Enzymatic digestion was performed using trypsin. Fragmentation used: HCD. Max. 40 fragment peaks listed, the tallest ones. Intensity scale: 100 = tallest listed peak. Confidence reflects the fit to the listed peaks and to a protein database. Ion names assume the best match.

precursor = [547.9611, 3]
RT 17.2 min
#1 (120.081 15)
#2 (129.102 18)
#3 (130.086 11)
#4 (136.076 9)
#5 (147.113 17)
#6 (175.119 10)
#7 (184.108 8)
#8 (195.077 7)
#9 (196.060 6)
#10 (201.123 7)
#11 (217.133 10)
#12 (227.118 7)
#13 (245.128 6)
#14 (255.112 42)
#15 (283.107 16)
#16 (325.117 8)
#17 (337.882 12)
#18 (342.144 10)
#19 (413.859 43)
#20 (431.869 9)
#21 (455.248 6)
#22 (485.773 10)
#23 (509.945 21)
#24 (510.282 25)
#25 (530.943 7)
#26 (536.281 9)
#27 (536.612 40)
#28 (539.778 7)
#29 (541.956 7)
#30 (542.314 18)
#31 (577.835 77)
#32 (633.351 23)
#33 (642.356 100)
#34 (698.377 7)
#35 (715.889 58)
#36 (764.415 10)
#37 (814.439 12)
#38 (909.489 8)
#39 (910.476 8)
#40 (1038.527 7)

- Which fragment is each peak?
    147.113 y1 +K
  814.439 y8
  485.773 y9^2+ +R
  542.314 y10^2+ +I
  577.835 y11^2+ +A
  642.356 y12^2+ +E
  715.889 y13^2+ +F
  764.415 y14^2+ +P
  509.945 y14^3+
  129.102 y1-H2O
  130.086 y1-NH3
  633.351 y12-H2O^2+
  195.077 b2-NH3
  342.144 b3-NH3
  184.108 a2
  541.956 precursor-H2O^3+
  217.133 internal PF-CO
  245.128 internal PF
  120.081 imm. F
  510.282 y14^3+ M+1

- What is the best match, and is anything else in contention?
  NPFEAIRPGSAQQVK, secure